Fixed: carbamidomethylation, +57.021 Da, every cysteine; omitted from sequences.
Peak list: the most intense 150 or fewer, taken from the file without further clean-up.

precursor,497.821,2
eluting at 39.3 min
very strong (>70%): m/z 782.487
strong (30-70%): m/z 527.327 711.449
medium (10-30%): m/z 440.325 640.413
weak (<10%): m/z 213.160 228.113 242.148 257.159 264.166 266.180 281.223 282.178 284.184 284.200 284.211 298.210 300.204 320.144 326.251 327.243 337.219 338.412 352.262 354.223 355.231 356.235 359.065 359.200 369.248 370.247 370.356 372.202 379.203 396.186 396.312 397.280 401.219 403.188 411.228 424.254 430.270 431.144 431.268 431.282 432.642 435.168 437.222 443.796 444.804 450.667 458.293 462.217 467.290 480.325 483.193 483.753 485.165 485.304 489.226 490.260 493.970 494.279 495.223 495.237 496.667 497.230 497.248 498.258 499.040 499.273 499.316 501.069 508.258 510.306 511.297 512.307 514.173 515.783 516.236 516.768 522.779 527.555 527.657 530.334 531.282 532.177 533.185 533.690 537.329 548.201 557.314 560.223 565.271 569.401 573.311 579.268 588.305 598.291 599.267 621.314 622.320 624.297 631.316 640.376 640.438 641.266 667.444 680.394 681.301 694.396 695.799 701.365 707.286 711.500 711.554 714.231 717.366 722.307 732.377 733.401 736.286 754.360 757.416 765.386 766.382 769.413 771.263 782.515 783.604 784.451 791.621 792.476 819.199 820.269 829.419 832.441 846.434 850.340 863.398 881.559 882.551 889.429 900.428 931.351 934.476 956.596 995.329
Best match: LVAALPALAR - 99%
Modifications: none
Molecular formula: C46H83N13O11
Theoretical neutral mass: 993.6335 Da
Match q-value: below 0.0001
Observed mass: 993.627 Da
Order not shown by the fragments: A7-R10
Assigned peaks:
* 213.160 = b2
* 242.148 = internal VAA
* 264.166 = y5^2
* 284.200 = b3
* 337.219 = b4-H2O
* 355.231 = b4
* 430.270 = y4
* 510.306 = y5-NH3
* 527.327 = y5
* 640.413 = y6
* 711.449 = y7
* 782.487 = y8
* 881.559 = y9

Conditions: The material is from Caulobacter vibrioides NA1000. Experimental condition: strain: NA1000; medium: PYE. The protease used was trypsin. Which instrument? timsTOF Pro.